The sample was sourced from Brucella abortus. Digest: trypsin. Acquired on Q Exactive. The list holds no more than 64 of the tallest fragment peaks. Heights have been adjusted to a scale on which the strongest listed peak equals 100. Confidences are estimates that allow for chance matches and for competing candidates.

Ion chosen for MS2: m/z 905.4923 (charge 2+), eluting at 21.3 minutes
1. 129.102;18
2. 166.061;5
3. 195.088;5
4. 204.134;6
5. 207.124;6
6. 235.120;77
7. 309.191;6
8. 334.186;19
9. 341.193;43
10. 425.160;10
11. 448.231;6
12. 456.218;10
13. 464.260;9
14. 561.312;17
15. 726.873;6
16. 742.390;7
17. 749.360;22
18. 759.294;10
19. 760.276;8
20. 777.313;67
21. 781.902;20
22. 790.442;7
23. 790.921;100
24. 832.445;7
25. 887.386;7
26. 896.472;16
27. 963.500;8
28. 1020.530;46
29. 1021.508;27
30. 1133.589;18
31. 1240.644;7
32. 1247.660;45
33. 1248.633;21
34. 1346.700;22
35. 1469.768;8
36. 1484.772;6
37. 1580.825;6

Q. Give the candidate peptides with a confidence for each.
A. TKPHVNIGTIGHVDHGK [confident, 99%]

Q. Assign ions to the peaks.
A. y15 2+ = 790.921 | PH internal = 235.120 | y10 = 1020.530 | y12 = 1247.660 | y3 = 341.193 | y7 = 749.360 | y13 = 1346.700 | y15-H2O 2+ = 781.902 | PHV internal = 334.186 | y11 = 1133.589 | y1-H2O = 129.102 | PHVNI internal = 561.312 | p-H2O 2+ = 896.472 | y4 = 456.218 | b4 = 464.260 | b14 = 1469.768 | y9 = 963.500 | b16 2+ = 832.445 | y14 2+ = 742.390 | b7 = 790.442 | PHVN internal = 448.231 | y2 = 204.134 | b3-H2O = 309.191 | y15 = 1580.825 | b14-NH3 2+ = 726.873 | PH-CO internal = 207.124 | GH internal = 195.088

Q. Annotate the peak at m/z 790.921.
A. The peak at m/z 790.921 is assigned to y15 2+, which represents the last 15 residues (PHVNIGTIGHVDHGK), charge 2+.

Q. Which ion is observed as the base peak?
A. Identity of m/z 790.921: y15 2+ - the last 15 residues (PHVNIGTIGHVDHGK), charge 2+.

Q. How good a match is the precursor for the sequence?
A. The computed m/z is 905.4896; the error is therefore +3.0 ppm.